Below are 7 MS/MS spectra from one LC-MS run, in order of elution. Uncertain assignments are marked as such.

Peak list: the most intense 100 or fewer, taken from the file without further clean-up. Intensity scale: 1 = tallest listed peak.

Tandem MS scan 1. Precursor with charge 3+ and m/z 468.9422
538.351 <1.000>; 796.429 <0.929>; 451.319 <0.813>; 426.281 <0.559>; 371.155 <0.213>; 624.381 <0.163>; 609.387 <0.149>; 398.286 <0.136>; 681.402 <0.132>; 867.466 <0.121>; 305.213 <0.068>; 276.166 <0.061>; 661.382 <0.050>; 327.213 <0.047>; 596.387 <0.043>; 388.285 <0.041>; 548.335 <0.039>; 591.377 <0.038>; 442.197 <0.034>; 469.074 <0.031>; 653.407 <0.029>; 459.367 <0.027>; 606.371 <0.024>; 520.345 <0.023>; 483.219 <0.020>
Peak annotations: 451.319 is y1, 538.351 is y2, 609.387 is y3, 327.213 is b3, 426.281 is b4, 624.381 is b6, 681.402 is b7, 796.429 is b8, 867.466 is b9, 520.345 is y2-18, 591.377 is y3-18, 606.371 is b6-18, 398.286 is a4, 596.387 is a6, 653.407 is a7, 371.155 is PTGD internal, 305.213 is intact tag
Possible identities:
1. VRAVPTGDASK[TMTpro] [confident, 99%]
From protein: Filamin-A (FLNA, P21333)

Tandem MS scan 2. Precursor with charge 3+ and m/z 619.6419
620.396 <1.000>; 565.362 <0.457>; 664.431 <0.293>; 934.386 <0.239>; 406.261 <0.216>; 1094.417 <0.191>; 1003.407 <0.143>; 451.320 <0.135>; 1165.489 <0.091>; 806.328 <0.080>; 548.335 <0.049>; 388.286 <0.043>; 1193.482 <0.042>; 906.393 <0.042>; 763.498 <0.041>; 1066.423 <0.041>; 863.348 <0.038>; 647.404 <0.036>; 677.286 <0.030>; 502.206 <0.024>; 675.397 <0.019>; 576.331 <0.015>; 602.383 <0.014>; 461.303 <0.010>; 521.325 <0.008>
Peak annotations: 451.320 is y1, 565.362 is y2, 664.431 is y3, 763.498 is y4, 677.286 is b5, 806.328 is b6, 863.348 is b7, 934.386 is b8, 1094.417 is b9, 1193.482 is b10, 548.335 is y2-17, 647.404 is y3-17, 906.393 is a8, 1066.423 is a9, 1165.489 is a10
Possible identities:
1. C[Carbamidomethyl]SRC[Carbamidomethyl]LEGAC[Carbamidomethyl]VVNK[TMTpro] [confident, 99%]
From protein: Prolow-density lipoprotein receptor-related protein 1 (LRP1, Q07954)

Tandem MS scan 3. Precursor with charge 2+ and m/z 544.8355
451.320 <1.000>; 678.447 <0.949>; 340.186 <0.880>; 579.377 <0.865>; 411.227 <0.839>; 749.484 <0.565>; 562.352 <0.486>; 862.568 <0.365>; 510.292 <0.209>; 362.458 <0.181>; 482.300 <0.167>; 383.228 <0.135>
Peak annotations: 451.320 is y1, 579.377 is y2, 678.447 is y3, 749.484 is y4, 862.568 is y5, 340.186 is b3, 411.227 is b4, 510.292 is b5, 562.352 is y2-17, 383.228 is a4, 482.300 is a5
Possible identities:
1. PELAVQK[TMTpro] [confident, 99%]
From protein: 26S proteasome non-ATPase regulatory subunit 7 (PSMD7, P51665)

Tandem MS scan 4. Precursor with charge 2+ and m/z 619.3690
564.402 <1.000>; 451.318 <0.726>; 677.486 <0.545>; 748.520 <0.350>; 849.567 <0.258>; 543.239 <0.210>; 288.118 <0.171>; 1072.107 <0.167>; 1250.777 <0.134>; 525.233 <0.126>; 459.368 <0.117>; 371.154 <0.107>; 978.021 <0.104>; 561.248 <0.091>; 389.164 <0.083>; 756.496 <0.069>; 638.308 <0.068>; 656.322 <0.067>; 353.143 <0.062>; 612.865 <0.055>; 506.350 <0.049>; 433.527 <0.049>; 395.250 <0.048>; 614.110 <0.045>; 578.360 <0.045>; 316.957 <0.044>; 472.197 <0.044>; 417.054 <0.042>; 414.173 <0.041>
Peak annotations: 451.318 is y1, 564.402 is y2, 677.486 is y3, 748.520 is y4, 849.567 is y5, 288.118 is b3, 389.164 is b4, 561.248 is b6, 371.154 is b4-18, 472.197 is b5-18, 543.239 is b6-18, 656.322 is b7-18
Possible identities:
1. TDATTAIIK[TMTpro] [confident, 99%]
From protein: E3 ubiquitin-protein ligase HUWE1 (HUWE1, Q7Z6Z7)

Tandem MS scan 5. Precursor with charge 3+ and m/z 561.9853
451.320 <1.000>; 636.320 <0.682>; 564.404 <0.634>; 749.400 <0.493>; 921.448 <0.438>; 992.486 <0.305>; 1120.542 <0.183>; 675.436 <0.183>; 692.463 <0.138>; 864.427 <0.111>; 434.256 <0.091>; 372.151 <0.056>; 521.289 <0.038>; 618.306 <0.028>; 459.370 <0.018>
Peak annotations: 451.320 is y1, 564.404 is y2, 692.463 is y3, 434.256 is b1, 521.289 is b2, 636.320 is b3, 749.400 is b4, 864.427 is b5, 921.448 is b6, 992.486 is b7, 1120.542 is b8, 675.436 is y3-17, 618.306 is b3-18, 372.151 is N[Deamidated]GAQ internal
Possible identities:
1. [TMTpro]-ESDLN[Deamidated]GAQIK[TMTpro] [confident, 99%]
From protein: Lamin-B1 (LMNB1, P20700)

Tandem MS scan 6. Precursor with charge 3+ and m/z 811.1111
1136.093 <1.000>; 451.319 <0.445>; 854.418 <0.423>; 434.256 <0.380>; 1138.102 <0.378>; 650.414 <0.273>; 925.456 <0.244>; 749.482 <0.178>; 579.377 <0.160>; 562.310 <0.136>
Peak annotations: 451.319 is y1, 579.377 is y2, 650.414 is y3, 749.482 is y4, 434.256 is b1, 562.310 is b2, 854.418 is b4, 925.456 is b5
Possible identities:
1. [TMTpro]-EQYEALQEETRVAQK[TMTpro] isolated at M+1 [confident, 99%]
From protein: Microtubule-actin cross-linking factor 1, isoforms 1/2/3/4/5 (MACF1, Q9UPN3)

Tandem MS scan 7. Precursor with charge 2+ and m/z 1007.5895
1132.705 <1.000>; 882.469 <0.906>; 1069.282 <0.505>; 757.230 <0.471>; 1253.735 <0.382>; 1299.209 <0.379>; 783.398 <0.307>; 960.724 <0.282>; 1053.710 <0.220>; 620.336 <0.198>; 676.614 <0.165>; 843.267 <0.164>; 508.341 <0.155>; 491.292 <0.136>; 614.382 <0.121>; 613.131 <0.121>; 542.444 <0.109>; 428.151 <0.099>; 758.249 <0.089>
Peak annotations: 508.341 is y2, 1132.705 is y8, 491.292 is b1, 620.336 is b2, 783.398 is b3, 882.469 is b4
Possible identities:
1. [TMTpro]-WEYVPLGPFLGK[TMTpro] [leaning, 80%]

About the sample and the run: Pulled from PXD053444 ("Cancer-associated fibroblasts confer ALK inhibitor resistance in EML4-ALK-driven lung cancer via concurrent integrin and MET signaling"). Taxon: Homo sapiens. Sample conditions: run type: fraction series; extract: whole proteome (no phospho-enrichment); tmt channels: vehicle (DMSO) or ALK inhibitor (AL1), monoculture or coculture with fibroblasts, 4 replicates each; fraction: 07. Digestion protease: trypsin. The experiment used Q Exactive as its mass spectrometer.